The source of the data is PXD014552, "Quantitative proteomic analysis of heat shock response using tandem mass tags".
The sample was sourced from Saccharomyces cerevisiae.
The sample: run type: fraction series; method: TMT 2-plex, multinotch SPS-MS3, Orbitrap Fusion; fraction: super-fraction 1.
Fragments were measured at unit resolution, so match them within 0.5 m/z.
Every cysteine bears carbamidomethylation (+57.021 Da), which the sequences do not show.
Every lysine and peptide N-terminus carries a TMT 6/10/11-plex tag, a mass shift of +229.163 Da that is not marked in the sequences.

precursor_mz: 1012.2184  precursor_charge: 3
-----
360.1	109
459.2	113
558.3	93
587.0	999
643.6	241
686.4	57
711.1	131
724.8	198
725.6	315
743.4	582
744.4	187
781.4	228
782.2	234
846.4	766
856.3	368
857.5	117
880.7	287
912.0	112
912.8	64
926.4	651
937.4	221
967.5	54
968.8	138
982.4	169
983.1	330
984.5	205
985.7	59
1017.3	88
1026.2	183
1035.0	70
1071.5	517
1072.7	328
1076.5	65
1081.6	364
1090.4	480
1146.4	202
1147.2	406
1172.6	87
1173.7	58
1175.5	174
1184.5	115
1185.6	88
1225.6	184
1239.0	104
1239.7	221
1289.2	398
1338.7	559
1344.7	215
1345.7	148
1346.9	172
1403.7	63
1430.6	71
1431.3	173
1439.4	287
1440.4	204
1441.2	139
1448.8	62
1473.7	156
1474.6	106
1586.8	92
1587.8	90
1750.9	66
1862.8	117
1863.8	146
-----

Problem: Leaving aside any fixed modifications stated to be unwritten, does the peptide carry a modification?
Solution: No reportable modification.

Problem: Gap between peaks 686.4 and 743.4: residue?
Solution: The two peaks differ by 57.0; this matches glycine (G), residue mass 57.0.

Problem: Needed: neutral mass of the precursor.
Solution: The neutral mass is 3033.633 Da, from (m/z − 1.00728) × 3.

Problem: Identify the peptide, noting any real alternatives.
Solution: INENKDLYLECISQLGQVVGQR
Match confidence: 0.99

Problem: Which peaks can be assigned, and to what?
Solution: 360.1 [y3]; 459.2 [y4]; 558.3 [y5]; 587.0 [b6^2]; 643.6 [b7^2]; 686.4 [y6]; 724.8 [b8^2]; 743.4 [y7]; 744.4 [y7 iso1]; 781.4 [b9^2]; 846.4 [b10^2]; 856.3 [y8]; 926.4 [b11^2]; 967.5 [y9-17]; 982.4 [b12^2]; 984.5 [y9]; 985.7 [y9 iso1]; 1026.2 [b13^2]; 1071.5 [y10]; 1072.7 [y10 iso1]; 1081.6 [b14-18^2 or b14-17^2]; 1090.4 [b14^2]; 1146.4 [b15^2]; 1172.6 [b6]; 1173.7 [b6 iso1]; 1175.5 [b16^2]; 1184.5 [y11]; 1185.6 [y11 iso1]; 1225.6 [y19^2]; 1239.0 [b17^2]; 1338.7 [b19^2]; 1344.7 [y12]; 1345.7 [y12 iso1]; 1346.9 [y21^2]; 1430.6 [b21^2]; 1448.8 [b8]; 1473.7 [y13]; 1474.6 [y13 iso1]; 1586.8 [y14]; 1587.8 [y14 iso1]; 1862.8 [y16]; 1863.8 [y16 iso1]

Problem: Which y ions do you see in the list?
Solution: y3, y4, y5, y6, y7, y8, y9, y10, y11, y12, y13, y14, y16, y19 and y21.

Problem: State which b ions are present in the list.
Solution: b6, b7, b8, b9, b10, b11, b12, b13, b14, b15, b16, b17, b19 and b21.

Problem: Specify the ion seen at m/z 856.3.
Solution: The peak at m/z 856.3 is y8: the last 8 residues (LGQVVGQR), charge 1+.

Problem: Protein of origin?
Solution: mRNA cleavage and polyadenylation factor CLP1 (CLP1, Q08685), residues 215 to 236.